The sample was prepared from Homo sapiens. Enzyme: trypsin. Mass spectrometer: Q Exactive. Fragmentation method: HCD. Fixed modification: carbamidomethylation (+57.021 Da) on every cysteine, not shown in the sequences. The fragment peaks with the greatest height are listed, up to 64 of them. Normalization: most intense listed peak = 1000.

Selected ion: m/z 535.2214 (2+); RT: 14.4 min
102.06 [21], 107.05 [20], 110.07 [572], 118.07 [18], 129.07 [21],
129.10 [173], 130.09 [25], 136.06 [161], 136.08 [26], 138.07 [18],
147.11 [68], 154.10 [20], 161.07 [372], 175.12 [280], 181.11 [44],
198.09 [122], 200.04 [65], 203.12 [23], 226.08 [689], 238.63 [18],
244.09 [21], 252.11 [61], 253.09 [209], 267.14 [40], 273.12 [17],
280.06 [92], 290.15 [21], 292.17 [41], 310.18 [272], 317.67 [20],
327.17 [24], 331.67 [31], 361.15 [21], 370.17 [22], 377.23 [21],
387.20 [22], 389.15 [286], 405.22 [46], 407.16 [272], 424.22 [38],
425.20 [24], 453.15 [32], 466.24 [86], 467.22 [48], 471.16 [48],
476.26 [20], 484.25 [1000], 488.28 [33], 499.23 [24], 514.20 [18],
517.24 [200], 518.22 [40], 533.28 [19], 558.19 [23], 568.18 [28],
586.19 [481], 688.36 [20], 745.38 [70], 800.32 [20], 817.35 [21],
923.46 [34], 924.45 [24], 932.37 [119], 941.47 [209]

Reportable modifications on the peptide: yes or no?
Yes: dioxidation on W3.

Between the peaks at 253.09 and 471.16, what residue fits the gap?
The gap amounts to 218.07; the matching residue is tryptophan (W) with dioxidation at residue mass 218.07.

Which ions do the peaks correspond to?
110.07: imm(H)
175.12: y(1)
253.09: b(2)
273.12: y(2)-NH3
290.15: y(2)
370.17: y(3)-NH3
387.20: y(3)
453.15: b(3)-H2O
466.24: y(4)-H2O
467.22: y(4)-NH3
471.16: b(3)
484.25: y(4)
558.19: a(4)
568.18: b(4)-H2O
586.19: b(4)
800.32: y(6)-NH3
817.35: y(6)
932.37: y(7)

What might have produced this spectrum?
HDW(+31.99)DPPDR
Estimated probability: 0.90
Lower-ranked matches: none

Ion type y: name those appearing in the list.
y1, y2, y3, y4, y6 and y7.

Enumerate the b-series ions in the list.
b2, b3 and b4.

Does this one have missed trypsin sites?
None were missed.